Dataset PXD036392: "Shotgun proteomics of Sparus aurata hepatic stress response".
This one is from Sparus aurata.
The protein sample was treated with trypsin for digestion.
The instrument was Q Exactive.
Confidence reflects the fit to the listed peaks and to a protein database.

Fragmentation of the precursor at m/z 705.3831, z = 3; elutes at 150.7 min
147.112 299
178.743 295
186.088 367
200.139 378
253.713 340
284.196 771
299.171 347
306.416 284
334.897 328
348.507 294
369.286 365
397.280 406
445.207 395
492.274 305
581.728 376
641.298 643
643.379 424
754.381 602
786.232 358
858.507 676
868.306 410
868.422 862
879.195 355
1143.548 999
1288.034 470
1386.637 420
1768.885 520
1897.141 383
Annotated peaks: 147.112 is y1 +K; 641.298 is y5; 754.381 is y6 +L; 868.422 is y7 +N; 1143.548 is y10 +GAF; 284.196 is b3 +LGI; 397.280 is b4 +L; 858.507 is b8; 369.286 is a4; 186.088 is int. GQ; 299.171 is int. LGQ
First choice: LGILLGQYLGAFNLMDTFK
ID confidence: 0.90
Alternative assignments: none close
PTMs: none
Elemental formula: C100H156N22O26S
Monoisotopic mass: 2113.1282 Da
Cleavages seen: 8 of 18
Protein match: Short chain dehydrogenase/reductase family 16C, member 5a (SDR16C5, A0A671UCQ9)
Protein positions: 281-299
Observed mass: 2113.127 Da